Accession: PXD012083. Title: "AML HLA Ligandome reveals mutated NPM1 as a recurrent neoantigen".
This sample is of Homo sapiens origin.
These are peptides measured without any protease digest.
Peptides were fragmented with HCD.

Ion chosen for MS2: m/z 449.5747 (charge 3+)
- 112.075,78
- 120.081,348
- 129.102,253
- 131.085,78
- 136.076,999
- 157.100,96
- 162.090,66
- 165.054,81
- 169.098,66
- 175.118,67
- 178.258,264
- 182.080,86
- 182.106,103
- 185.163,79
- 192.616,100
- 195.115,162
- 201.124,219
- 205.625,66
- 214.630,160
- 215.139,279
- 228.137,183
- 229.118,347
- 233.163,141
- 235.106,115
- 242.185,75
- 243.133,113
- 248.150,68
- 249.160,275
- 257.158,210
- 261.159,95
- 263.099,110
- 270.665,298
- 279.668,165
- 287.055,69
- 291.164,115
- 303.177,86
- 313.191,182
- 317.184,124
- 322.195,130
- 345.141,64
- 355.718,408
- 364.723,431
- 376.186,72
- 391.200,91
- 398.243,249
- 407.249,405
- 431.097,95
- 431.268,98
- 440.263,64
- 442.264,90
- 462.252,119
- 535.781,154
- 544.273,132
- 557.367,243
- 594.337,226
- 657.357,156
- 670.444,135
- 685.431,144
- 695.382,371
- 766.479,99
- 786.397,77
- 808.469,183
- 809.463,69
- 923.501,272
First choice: YLFDLTYKQR [very high, 99%]
Chemical formula: C64H95N15O17 | Intensity explained: 30% | Protein: WD and tetratricopeptide repeats protein 1 (WDTC1, Q8N5D0) | Protein positions: 293-302 | Taxon: Homo sapiens
Marked peaks:
- 112.075,78 [unknown]
- 120.081,348 [immonium F]
- 129.102,253 [unknown]
- 131.085,78 [unknown]
- 136.076,999 [immonium Y]
- 157.100,96 [unknown]
- 162.090,66 [unknown]
- 165.054,81 [unknown]
- 169.098,66 [unknown]
- 175.118,67 [y(1)]
- 178.258,264 [unknown]
- 182.080,86 [unknown]
- 182.106,103 [unknown]
- 185.163,79 [unknown]
- 192.616,100 [unknown]
- 195.115,162 [unknown]
- 201.124,219 [unknown]
- 205.625,66 [unknown]
- 214.630,160 [unknown]
- 215.139,279 [unknown]
- 228.137,183 [unknown]
- 229.118,347 [unknown]
- 233.163,141 [unknown]
- 235.106,115 [unknown]
- 242.185,75 [unknown]
- 243.133,113 [unknown]
- 248.150,68 [unknown]
- 249.160,275 [a(2)]
- 257.158,210 [unknown]
- 261.159,95 [unknown]
- 263.099,110 [unknown]
- 270.665,298 [unknown]
- 279.668,165 [unknown]
- 287.055,69 [unknown]
- 291.164,115 [unknown]
- 303.177,86 [y(2)]
- 313.191,182 [unknown]
- 317.184,124 [unknown]
- 322.195,130 [unknown]
- 345.141,64 [unknown]
- 355.718,408 [unknown]
- 364.723,431 [unknown]
- 376.186,72 [int LFD]
- 391.200,91 [unknown]
- 398.243,249 [unknown]
- 407.249,405 [unknown]
- 431.097,95 [unknown]
- 431.268,98 [y(3)]
- 440.263,64 [unknown]
- 442.264,90 [unknown]
- 462.252,119 [y(7)++]
- 535.781,154 [y(8)++]
- 544.273,132 [unknown]
- 557.367,243 [unknown]
- 594.337,226 [y(4)]
- 657.357,156 [unknown]
- 670.444,135 [unknown]
- 685.431,144 [unknown]
- 695.382,371 [y(5)]
- 766.479,99 [unknown]
- 786.397,77 [unknown]
- 808.469,183 [y(6)]
- 809.463,69 [unknown]
- 923.501,272 [y(7)]